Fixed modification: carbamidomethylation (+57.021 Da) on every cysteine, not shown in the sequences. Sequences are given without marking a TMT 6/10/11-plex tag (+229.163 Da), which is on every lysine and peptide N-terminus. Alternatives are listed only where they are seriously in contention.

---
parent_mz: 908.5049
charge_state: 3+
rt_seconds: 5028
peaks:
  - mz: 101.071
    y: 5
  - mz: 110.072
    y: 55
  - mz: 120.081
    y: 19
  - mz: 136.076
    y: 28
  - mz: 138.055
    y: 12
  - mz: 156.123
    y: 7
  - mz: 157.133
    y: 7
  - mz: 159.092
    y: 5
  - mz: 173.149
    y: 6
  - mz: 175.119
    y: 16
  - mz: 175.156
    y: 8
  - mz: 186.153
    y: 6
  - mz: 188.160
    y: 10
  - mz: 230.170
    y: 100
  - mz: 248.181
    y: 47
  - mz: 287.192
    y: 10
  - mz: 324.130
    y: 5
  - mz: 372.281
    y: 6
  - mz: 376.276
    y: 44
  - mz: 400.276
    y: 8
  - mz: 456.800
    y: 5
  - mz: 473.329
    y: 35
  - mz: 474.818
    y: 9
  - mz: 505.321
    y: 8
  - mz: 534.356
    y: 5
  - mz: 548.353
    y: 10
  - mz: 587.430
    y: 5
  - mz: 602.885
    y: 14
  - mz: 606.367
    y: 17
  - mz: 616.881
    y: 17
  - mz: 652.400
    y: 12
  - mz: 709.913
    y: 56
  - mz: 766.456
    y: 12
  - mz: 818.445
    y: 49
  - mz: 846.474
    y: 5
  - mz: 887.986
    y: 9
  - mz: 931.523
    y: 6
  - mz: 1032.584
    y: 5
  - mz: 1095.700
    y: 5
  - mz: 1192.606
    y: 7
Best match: KLFTFHADICTLPDTEK (99%)
Modifications: only the fixed ones; Theoretical neutral mass: 2722.4973 Da; Bonds covered: 13 of 16; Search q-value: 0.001; Protein: Albumin (ALB, P02769); Residues: 528-544; Species: Bos taurus; Neutral mass: 2722.493 Da; Termini: one end was not made by the enzyme; Residues the ladder does not order: L2-T4, P13-D14
Fragment annotation: 110.072 Imm-H, 120.081 Imm-F, 230.170 whole tag, 324.130 HAD internal, 376.276 y1, 474.818 b4²⁺, 505.321 y2, 548.353 b5²⁺, 587.430 b1, 606.367 y3, 616.881 b6²⁺, 652.400 b7²⁺, 709.913 b8²⁺, 766.456 b9²⁺, 818.445 y5, 846.474 b10²⁺, 887.986 b11-H2O²⁺, 931.523 y6, 1032.584 y7, 1095.700 b5, 1192.606 y8

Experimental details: The biological source of the sample is Bos taurus. enzyme=trypsin. The peptides were measured on Q Exactive.